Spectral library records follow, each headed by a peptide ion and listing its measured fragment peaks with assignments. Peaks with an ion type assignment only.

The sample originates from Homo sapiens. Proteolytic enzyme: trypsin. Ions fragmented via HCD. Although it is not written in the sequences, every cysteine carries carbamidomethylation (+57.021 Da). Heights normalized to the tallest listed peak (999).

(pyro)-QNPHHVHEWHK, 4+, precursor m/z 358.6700
129.102 999 y(1)-H2O
130.086 743 y(1)-NH3
147.113 618 y(1)
159.092 190 imm. W
226.082 329 b(2)
266.160 421 y(2)-H2O
284.172 261 y(2)
291.146 210 y(4)-H2O++
368.680 326 y(5)++
372.174 245 internal PHH
402.868 348 y(9)+++
453.189 380 internal HEW
470.248 209 y(3)
477.737 281 y(7)-H2O++
486.742 347 y(7)++
555.271 395 y(8)++
581.284 238 y(4)-H2O
597.258 214 b(5)
599.289 313 y(4)
718.343 202 y(5)-H2O
736.353 281 y(5)
835.423 206 y(6)
Estimated confidence: near certain, 99%

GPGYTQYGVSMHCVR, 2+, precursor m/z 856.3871
127.087 345 a(2)
136.075 155 imm. Y
155.081 196 b(2)
175.119 350 y(1)
212.103 330 b(3)
347.171 693 a(4)
375.167 151 b(4)
419.191 89 internal PGYT
434.217 249 y(3)
448.217 102 a(5)
458.202 218 b(5)-H2O
476.212 92 b(5)
571.276 284 y(4)
586.260 125 b(6)-H2O
702.316 176 y(5)
789.348 609 y(6)
847.383 109 p-H2O++
847.886 174 p-H2O++ 13C
888.418 169 y(7)
945.437 999 y(8)
1108.500 807 y(9)
1236.564 380 y(10)
1337.603 476 y(11)
Estimated confidence: near certain, 99%